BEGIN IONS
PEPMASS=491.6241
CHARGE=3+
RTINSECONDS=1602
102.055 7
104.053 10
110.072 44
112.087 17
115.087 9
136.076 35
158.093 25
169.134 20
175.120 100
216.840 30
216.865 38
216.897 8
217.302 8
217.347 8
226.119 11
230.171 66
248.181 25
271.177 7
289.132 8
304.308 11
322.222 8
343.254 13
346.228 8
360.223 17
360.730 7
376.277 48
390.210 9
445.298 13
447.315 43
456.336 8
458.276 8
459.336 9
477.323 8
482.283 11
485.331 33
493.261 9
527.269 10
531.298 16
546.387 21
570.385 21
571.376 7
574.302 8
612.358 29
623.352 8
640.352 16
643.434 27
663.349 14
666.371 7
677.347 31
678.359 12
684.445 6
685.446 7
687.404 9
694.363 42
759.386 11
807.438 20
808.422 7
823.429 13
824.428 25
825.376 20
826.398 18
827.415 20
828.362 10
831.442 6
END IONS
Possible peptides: {"(tmt)-VEPGM(ox)APVAK(tmt)": "99%"}
Modifications: a TMT 6/10/11-plex tag on the N-terminus, oxidation on M5 and a TMT 6/10/11-plex tag on K10; Calculated mass: 1471.8474 Da; Explained intensity: 24%; Measured neutral mass: 1471.850 Da
Peak identities:
376.277 y1
447.315 y2
546.387 y3
643.434 y4
322.222 y4 2+
458.276 b2
612.358 b4
759.386 b5
102.055 imm(E)
104.053 imm(M)
230.171 intact tag

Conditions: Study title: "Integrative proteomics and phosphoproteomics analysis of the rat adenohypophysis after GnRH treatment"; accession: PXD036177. Species sampled: Rattus norvegicus. Conditions of this sample: material: adenohypophysis; multiplexed conditions: negative control and GnRH (gonadorelin) treated. Protease used: trypsin. The peptide ions were fragmented by HCD; the mass spectrometer was Q Exactive HF.